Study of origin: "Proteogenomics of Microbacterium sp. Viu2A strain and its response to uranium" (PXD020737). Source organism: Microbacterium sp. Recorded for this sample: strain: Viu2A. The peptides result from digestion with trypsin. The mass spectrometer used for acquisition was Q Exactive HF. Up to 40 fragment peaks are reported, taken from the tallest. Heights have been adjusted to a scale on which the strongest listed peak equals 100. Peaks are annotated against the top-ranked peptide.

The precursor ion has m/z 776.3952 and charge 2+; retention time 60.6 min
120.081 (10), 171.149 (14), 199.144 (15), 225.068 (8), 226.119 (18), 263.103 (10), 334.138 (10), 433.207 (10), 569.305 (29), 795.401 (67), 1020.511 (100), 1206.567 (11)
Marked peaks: y5 at 569.305 | y7 at 795.401 | y9 at 1020.511 | y11 at 1206.567 | b2 at 199.144 | a2 at 171.149 | internal PQ at 226.119 | internal FD at 263.103 | internal FDA at 334.138 | internal VFDA at 433.207 | immonium F at 120.081
Likeliest peptide: VVFDAPQPEPEAPR - fairly high
Mods: none | Calculated monoisotopic mass: 1550.7729 Da | Mass error: +1.9 ppm | Backbone bonds with an ion: 5 of 13 | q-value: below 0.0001